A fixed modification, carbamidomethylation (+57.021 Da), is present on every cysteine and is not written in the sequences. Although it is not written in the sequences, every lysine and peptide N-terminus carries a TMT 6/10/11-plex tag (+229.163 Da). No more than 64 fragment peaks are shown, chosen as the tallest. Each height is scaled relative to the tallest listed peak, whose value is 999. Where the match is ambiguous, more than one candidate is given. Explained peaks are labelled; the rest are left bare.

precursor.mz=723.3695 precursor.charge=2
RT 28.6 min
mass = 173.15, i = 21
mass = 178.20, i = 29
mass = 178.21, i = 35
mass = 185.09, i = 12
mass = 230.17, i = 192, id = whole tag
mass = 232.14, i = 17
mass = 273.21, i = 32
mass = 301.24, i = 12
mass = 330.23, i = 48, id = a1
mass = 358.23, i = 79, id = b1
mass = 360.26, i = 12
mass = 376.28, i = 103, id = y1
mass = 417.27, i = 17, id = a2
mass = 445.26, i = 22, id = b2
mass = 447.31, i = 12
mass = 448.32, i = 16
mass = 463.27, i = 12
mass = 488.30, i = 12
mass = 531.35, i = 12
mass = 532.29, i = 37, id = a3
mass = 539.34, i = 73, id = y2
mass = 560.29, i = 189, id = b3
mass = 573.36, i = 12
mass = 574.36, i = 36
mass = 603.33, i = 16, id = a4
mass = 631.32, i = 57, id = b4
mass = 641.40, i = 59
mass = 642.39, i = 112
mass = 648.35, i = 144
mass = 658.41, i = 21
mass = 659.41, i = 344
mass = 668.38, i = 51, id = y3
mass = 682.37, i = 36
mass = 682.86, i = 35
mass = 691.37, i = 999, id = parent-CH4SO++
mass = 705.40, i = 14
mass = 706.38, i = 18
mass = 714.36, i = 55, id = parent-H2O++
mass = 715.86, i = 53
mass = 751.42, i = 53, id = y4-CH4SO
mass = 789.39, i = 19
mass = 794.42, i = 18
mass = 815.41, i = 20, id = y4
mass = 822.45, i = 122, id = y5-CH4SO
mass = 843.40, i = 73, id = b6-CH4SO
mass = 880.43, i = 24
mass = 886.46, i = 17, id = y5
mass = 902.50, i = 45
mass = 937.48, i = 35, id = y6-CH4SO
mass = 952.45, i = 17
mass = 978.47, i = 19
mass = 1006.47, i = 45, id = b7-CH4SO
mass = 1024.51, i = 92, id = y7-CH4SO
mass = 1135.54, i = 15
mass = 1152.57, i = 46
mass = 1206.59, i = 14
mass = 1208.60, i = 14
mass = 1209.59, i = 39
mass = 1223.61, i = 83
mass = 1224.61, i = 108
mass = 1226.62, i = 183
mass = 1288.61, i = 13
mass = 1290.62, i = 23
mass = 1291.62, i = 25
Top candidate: QSN[Deamidated]AM[Oxidation]EYK
Est. probability: 99%
Monoisotopic mass: 1444.7274 Da | Precursor error: -2.0 ppm | Intensity explained: 57% | Bond coverage: 7 of 7 | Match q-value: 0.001 | Source protein: Calnexin (Canx, P35564) | Protein's organism: Mus musculus | Stretches of unproven order: none

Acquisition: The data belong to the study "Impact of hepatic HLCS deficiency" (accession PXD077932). Material from Mus musculus was analysed. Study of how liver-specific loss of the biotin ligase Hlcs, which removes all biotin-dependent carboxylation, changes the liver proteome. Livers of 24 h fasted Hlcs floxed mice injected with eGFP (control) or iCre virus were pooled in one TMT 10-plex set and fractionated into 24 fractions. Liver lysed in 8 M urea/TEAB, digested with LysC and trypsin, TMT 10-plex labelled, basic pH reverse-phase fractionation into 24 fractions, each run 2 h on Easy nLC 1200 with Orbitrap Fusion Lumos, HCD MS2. Sample conditions: run type: fraction series; material: liver; genotype: Hlcs floxed; time: 24 h fasted; tmt mix: eGFP-injected control and iCre-injected Hlcs liver knockout; fraction: 22. Digest: trypsin. The measurements used Orbitrap Fusion Lumos as the mass spectrometer and HCD for fragmentation.